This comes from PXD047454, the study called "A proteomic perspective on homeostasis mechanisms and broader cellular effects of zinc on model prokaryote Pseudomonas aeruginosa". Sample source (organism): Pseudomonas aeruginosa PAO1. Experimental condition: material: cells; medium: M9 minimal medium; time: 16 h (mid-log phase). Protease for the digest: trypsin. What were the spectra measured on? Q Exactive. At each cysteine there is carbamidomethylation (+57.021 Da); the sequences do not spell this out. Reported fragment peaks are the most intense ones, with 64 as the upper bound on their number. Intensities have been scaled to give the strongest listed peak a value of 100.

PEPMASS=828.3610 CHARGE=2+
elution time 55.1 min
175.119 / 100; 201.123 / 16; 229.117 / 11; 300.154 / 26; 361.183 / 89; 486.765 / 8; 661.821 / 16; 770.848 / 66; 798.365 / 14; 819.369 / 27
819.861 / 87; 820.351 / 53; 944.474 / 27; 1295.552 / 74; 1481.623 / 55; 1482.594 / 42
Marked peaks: none
Proposed sequence: no reliable match
Measured neutral mass: 1654.707 Da